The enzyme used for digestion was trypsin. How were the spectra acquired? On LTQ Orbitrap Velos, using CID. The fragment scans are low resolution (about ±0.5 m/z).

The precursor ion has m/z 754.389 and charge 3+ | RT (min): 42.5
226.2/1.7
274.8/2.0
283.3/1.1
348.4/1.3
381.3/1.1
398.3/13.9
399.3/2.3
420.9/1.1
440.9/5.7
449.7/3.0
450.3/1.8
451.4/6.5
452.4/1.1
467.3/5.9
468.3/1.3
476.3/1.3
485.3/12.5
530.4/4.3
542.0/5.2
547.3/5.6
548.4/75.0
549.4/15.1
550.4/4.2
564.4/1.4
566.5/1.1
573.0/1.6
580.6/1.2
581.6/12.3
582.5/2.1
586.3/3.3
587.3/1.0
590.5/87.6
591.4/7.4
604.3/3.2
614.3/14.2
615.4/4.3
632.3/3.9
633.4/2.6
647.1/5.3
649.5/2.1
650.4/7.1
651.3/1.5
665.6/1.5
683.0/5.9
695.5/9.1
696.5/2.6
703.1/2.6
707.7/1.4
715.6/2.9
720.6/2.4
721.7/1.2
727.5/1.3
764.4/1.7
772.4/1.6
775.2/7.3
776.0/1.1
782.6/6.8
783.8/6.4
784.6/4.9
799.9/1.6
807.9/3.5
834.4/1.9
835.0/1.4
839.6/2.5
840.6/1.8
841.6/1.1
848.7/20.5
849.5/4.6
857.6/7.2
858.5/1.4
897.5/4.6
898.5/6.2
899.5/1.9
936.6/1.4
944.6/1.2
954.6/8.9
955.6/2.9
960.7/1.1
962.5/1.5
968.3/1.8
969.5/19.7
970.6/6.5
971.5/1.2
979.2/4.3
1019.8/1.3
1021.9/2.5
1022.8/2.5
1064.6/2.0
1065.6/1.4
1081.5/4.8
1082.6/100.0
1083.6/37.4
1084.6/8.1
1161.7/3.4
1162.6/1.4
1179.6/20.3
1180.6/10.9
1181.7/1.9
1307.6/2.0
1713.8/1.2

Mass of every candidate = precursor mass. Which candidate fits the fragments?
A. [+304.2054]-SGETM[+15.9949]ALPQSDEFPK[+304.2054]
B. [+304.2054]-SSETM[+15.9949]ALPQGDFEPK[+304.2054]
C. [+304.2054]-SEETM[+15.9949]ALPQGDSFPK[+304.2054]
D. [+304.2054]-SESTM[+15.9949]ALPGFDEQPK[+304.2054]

The peptide is [+304.2054]-SEETM[+15.9949]ALPQGDSFPK[+304.2054] (C). A count of matched b and y ions gives 10 for A, 6 for B, 20 for C and 6 for D.

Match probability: 0.99
Ion assignments: 451.4 is y1 | 548.4 is y2 | 274.8 is y2 2+ | 695.5 is y3 | 782.6 is y4 | 897.5 is y5 | 954.6 is y6 | 647.1 is y9 2+ | 650.4 is b3 | 898.5 is b5 | 969.5 is b6 | 485.3 is b6 2+ | 857.6 is b13 2+ | 530.4 is y2-H2O | 848.7 is b13-H2O 2+ | 581.6 is b8-H2O 2+ or y8-H2O 2+ | 590.5 is y8 2+ or b8 2+ | 1082.6 is y7 or b7 | 1179.6 is b8 or y8 | 452.4 is y1 isotope | 549.4 is y2 isotope | 651.3 is b3 isotope | 696.5 is y3 isotope | 899.5 is b5 isotope | 955.6 is y6 isotope | 970.6 is b6 isotope